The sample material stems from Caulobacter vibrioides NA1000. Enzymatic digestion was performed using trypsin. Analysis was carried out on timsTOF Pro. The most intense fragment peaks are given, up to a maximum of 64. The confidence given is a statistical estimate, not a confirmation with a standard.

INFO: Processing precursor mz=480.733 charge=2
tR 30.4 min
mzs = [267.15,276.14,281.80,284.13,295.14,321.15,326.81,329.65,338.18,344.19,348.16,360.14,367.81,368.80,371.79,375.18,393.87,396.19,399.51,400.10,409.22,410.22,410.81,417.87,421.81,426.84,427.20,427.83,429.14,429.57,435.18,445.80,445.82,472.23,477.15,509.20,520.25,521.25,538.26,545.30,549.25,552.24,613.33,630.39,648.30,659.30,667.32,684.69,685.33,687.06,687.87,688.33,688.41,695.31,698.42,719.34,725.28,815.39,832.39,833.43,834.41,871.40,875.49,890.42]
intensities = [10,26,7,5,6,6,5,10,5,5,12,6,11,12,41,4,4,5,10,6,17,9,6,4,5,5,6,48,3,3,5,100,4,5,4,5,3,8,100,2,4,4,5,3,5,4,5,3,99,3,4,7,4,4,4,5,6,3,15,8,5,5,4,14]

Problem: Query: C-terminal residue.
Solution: It is arginine (R).

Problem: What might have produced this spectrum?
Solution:
1. AGFFEAYR	0.99

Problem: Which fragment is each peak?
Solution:
  538.26 y4+
  685.33 y5+
  276.14 b3+
  409.22 y3+
  832.39 y6+
  348.16 FEA internal
  321.15 y2-NH3+
  338.18 y2+
  667.32 y5-H2O+
  871.40 y7-H2O+
  552.24 b5+
  520.25 y4-H2O+
  815.39 y6-NH3+

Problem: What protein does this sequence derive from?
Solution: Uncharacterized protein (CCNA_00318, A0A0H3C499), residues 197 to 204.

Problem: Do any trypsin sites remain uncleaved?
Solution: There are none.